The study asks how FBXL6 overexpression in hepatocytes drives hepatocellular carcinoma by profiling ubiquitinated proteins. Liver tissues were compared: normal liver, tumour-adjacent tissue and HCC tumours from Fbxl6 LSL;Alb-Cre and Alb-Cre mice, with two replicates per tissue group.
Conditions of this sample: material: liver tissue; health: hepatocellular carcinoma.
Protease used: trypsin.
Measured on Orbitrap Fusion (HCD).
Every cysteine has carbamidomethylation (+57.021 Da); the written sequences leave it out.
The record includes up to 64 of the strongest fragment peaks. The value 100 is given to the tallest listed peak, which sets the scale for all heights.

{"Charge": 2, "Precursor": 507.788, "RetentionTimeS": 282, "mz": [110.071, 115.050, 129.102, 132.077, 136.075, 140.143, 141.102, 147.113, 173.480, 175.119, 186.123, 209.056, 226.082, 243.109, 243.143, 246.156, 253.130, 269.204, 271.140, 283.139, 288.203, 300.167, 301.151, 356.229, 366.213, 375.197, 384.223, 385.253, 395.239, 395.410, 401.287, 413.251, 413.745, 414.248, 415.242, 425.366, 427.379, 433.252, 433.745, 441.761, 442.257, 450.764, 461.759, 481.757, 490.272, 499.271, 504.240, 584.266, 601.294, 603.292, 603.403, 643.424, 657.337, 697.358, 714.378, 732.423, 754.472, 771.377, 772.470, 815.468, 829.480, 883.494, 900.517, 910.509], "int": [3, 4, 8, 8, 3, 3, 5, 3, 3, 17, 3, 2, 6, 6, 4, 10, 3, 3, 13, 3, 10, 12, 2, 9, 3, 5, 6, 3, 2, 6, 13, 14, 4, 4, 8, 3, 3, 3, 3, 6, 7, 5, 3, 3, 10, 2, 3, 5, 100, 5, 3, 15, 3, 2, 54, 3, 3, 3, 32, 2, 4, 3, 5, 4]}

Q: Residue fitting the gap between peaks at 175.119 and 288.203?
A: Taking the difference yields 113.084, in agreement with leucine or isoleucine (L/I), residue mass 113.084.

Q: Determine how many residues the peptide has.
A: Residue count: 7.

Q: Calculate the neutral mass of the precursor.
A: By the relation M = (m/z − 1.00728) × 2, M is 1013.561 Da.

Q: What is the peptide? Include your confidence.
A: NQEK[+114.0429]ILR, 0.99

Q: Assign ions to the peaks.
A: 772.470 [y5], 175.119 [y1], 643.424 [y4], 401.287 [y3], 288.203 [y2], 442.257 [y6-NH3²⁺], 243.109 [b2], 441.761 [y6-H2O²⁺], 226.082 [b2-NH3], 900.517 [y6], 450.764 [y6²⁺], 883.494 [y6-NH3], 499.271 [precursor-NH3²⁺]

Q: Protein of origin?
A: Methyltransferase hypoxia inducible domain containing 1 (Methig1, Q76I26), residues 152 to 158; number of other genes with the same peptide: 3.

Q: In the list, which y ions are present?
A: y1, y2, y3, y4, y5 and y6.

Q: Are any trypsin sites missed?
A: None present.

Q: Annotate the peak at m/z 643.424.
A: The ion y4 gives the peak at m/z 643.424; it corresponds to the last 4 residues (KILR), charge 1+.